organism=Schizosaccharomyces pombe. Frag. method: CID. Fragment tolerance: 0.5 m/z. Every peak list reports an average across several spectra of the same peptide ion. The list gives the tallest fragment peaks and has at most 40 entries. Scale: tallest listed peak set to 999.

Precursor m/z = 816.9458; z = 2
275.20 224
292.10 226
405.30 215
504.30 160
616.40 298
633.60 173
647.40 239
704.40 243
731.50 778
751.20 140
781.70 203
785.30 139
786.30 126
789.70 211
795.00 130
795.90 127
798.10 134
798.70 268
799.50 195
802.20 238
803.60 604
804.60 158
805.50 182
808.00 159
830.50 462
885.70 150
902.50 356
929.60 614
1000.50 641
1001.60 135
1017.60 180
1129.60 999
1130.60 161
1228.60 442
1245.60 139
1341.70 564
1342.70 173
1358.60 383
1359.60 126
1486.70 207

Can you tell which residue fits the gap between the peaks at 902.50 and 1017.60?
The spacing of 115.10 matches aspartate (D), whose residue mass is 115.03.

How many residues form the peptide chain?
15 residues in total.

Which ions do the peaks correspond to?
731.50	y_7
830.50	y_8 +V
929.60	y_9 +V
1000.50	y_10 +A
1129.60	y_11 +E
1228.60	y_12 +V
1341.70	y_13 +L
292.10	b_2 +YQ
405.30	b_3 +L
504.30	b_4 +V
633.60	b_5 +E
704.40	b_6 +A
803.60	b_7 +V
902.50	b_8 +V
1017.60	b_9 +D
1245.60	b_11 +DL
1358.60	b_12 +I
1486.70	b_14 +GA
785.30	b_7-H2O
275.20	y_3 or b_2-NH3
616.40	y_6 or b_5-NH3
808.00	parent-H2O++
804.60	b_7 iso1
1001.60	y_10 iso1
1130.60	y_11 iso1
1342.70	y_13 iso1
1359.60	b_12 iso1

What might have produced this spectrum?
1. YQLVEAVVDDLIGAK - 0.99

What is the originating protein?
Nucleoporin nup132 (nup132, Q9UTH0), residues 956 to 970.

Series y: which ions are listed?
y7, y8, y9, y10, y11, y12 and y13.